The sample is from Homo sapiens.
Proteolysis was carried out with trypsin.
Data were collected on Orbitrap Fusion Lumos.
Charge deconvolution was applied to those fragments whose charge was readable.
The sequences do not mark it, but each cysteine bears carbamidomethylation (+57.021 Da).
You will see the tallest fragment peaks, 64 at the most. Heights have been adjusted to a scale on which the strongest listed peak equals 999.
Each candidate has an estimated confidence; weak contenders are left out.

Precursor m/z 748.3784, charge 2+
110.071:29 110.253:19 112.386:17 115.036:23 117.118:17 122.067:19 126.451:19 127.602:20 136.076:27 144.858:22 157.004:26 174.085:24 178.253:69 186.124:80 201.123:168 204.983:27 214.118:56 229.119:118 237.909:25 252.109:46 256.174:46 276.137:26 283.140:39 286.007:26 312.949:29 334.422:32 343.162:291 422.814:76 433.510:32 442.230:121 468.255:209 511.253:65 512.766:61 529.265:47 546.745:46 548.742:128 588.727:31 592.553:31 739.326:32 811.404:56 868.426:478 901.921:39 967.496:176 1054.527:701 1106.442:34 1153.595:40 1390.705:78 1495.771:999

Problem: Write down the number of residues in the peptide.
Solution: It has 14 residues.

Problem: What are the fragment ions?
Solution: 256.174 (y(2)); 468.255 (y(4)); 811.404 (y(7)); 868.426 (y(8)); 967.496 (y(9)); 1054.527 (y(10)); 1153.595 (y(11)); 229.119 (b(2)); 343.162 (b(3)); 442.230 (b(4)); 529.265 (b(5)); 511.253 (b(5)-H2O); 201.123 (a(2)); 186.124 (internal-NV-CO); 214.118 (internal-NV)

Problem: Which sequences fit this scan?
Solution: DINVSVGSQQPDTK(+8.01) (99%)

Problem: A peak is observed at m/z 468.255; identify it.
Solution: The ion y(4) gives the peak at m/z 468.255; it corresponds to the last 4 residues (PDTK), charge 1+.

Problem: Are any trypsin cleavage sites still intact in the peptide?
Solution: None present.